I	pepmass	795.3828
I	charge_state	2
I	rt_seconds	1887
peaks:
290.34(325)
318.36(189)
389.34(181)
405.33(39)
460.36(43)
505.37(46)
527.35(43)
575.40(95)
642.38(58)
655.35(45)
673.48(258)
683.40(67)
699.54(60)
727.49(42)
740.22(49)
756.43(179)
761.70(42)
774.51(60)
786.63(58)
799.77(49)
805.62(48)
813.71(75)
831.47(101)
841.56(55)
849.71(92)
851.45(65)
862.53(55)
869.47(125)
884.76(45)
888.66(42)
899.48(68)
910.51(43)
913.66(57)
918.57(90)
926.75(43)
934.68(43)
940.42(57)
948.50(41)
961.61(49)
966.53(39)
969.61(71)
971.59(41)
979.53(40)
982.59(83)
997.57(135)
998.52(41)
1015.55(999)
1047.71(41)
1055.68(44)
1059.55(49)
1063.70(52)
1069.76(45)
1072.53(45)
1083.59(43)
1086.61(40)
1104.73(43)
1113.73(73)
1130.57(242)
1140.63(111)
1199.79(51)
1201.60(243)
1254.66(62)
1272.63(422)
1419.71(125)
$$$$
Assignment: (+57.02)-LFAADPSGTPNEWK
Chance of being right: 85%
Mods: carbamidomethylation on the N-terminus | Monoisotopic mass: 1588.7522 Da | Precursor error: -0.7 ppm | Bond coverage: 9 of 13 | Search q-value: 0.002
Peak identities:
y5: 673.48
y6 +T: 774.51
y7 +G: 831.47
y8 +S: 918.57
y9 +P: 1015.55
y10 +D: 1130.57
y11 +A: 1201.60
y12 +A: 1272.63
y13 +F: 1419.71
b2 +(+57.02)-LF: 318.36
b3 +A: 389.34
b4 +A: 460.36
b5 +D: 575.40
y6-H2O: 756.43
y9-H2O: 997.57
y12-H2O: 1254.66
b9-H2O: 899.48
a2: 290.34
prec-H2O^2+: 786.63

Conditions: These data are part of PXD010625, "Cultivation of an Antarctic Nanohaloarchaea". The study cultivates the Antarctic nanohaloarchaeon Candidatus Nanohaloarchaeum antarcticus and shows it depends on the haloarchaeal host Halorubrum lacusprofundi. Proteomics of an enrichment co-culture rich in the nanohaloarchaeon assessed its metabolic pathways and the very large SPEARE protein. Protein from one culture was separated by gel electrophoresis into molecular-weight slices, and each slice was analysed. Recorded for this sample: run type: fraction series; organism: Candidatus Nanohaloarchaeum antarcticus with Halorubrum lacusprofundi (enrichment co-culture); material: cells (whole cell protein extract); extract: SDS-PAGE gel slice, in-gel trypsin digest; fraction: gel slice below 52 kDa. enzyme=trypsin. The spectra were recorded on Orbitrap Fusion Lumos. Fragment masses are of low resolution, good to about 0.5 m/z.